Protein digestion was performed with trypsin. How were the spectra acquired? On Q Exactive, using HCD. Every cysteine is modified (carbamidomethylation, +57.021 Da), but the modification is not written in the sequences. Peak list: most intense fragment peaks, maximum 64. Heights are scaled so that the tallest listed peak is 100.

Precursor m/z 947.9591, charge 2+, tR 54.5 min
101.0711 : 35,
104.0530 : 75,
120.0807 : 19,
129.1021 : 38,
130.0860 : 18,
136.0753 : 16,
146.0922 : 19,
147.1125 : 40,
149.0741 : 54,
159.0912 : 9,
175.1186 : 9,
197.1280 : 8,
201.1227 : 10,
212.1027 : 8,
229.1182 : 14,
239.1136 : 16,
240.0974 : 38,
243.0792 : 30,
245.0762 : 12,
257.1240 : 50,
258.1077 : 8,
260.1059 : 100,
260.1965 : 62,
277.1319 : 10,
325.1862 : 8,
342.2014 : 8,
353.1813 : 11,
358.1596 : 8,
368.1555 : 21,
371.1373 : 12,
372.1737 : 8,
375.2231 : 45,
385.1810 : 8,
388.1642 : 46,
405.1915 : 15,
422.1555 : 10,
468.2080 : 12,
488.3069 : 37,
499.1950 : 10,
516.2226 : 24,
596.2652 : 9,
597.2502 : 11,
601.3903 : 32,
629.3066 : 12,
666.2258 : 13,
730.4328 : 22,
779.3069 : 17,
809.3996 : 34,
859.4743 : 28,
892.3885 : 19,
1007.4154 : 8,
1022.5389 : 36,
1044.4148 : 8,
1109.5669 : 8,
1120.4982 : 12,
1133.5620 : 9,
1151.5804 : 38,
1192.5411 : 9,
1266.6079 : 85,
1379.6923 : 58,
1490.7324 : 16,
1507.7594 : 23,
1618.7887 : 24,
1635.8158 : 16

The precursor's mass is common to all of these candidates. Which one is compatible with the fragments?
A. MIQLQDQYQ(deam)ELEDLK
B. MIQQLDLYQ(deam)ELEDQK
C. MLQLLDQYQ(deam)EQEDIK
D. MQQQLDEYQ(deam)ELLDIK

D; MQQQLDEYQ(deam)ELLDIK. Count of matched b and y ions: 3 for A, 1 for B, 3 for C and 17 for D.

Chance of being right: 0.99
Peaks accounted for: {"101.0711": "imm(Q)", "104.0530": "imm(M)", "129.1021": "y1-H2O", "130.0860": "y1-NH3", "136.0753": "imm(Y)", "147.1125": "y1", "201.1227": "int LD-CO", "229.1182": "int LD", "243.0792": "b2-NH3", "245.0762": "int DE", "257.1240": "int QQ", "260.1059": "b2", "260.1965": "y2", "342.2014": "int LLD", "358.1596": "int LDE", "371.1373": "b3-NH3", "372.1737": "int Q(deam)EL", "375.2231": "y3", "385.1810": "int QQQ", "388.1642": "b3", "422.1555": "int EYQ(deam)", "488.3069": "y4", "499.1950": "b4-NH3", "516.2226": "b4", "601.3903": "y5", "629.3066": "b5", "730.4328": "y6", "809.3996": "y13-H2O^2", "859.4743": "y7", "1022.5389": "y8", "1133.5620": "y9-H2O", "1151.5804": "y9", "1266.6079": "y10", "1379.6923": "y11", "1490.7324": "y12-NH3", "1507.7594": "y12", "1618.7887": "y13-NH3", "1635.8158": "y13"}